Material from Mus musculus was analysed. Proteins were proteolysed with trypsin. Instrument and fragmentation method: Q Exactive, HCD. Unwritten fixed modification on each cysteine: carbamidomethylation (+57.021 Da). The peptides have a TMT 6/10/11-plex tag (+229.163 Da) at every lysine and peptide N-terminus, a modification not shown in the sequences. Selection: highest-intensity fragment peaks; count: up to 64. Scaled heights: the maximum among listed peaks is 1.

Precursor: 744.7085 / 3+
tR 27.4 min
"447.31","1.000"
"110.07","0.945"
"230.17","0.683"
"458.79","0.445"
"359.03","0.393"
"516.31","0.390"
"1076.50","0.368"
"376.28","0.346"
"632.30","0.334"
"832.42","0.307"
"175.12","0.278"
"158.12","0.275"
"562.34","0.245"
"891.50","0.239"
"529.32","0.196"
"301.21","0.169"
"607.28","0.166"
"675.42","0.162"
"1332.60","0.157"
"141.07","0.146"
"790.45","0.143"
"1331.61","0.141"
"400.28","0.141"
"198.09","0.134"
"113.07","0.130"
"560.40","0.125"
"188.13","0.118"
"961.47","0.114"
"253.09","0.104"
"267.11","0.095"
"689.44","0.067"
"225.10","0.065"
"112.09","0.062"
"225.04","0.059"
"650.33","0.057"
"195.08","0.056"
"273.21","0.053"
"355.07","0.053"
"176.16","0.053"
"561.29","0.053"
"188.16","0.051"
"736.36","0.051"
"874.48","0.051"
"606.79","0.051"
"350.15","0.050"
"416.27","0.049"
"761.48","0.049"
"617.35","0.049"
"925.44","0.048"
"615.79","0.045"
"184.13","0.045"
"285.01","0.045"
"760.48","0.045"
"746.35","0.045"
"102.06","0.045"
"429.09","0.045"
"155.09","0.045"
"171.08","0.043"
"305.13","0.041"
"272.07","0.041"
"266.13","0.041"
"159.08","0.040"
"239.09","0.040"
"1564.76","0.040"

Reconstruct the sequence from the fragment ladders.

For the precursor at m/z 744.7085 in charge state 3+, the neutral mass is 2231.104 Da.

y fragments, read from the C-terminus, starting with one water and one proton (19.018):
y1 376.28: +357.26 = K(+229.16)
y2 447.31: +71.03 = A
y3 562.34: +115.03 = D
y4 675.42: +113.08 = L/I
y5 790.45: +115.03 = D
y6 891.50: +101.05 = T
Remainder from the last y ion to MH+: 1340.61 = unidentified residues

b ladder, read from the N-terminal end, beginning with a proton (1.007):
b1 301.21: +300.20 = A with the terminal +229.16
b2 400.28: +99.07 = V
b3 529.32: +129.04 = E
b? 832.42: +303.10 = unidentified residues
b? 961.47: +129.05 = E
b? 1076.50: +115.03 = D

Given the precursor mass, the b ion at 1076.50 and the y ion at 891.50 break bonds that are 265.12 apart: tentatively H + Q, order unknown

These singly charged ions give only part of the sequence: AVE[gap 303.10]ED[gap 265.12]TDLDAK. I and L are not distinguished.

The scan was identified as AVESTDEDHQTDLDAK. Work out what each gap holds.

STD weighs 303.107, for the gap of 303.10.
HQ weighs 265.117, for the gap of 265.12.
The peptide's calculated mass is 2231.096 Da.

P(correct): 0.99
Marked peaks:
376.28 → y1 +K
447.31 → y2 +A
562.34 → y3 +D
675.42 → y4 +L
790.45 → y5 +D
891.50 → y6 +T
301.21 → b1 +A
400.28 → b2 +V
529.32 → b3 +E
832.42 → b6 +STD
961.47 → b7 +E
1076.50 → b8 +D
607.28 → b9++ +H
874.48 → y6-NH3
273.21 → a1
225.10 → int DH-CO
253.09 → int DH
266.13 → int HQ
102.06 → imm E
110.07 → imm H
230.17 → intact tag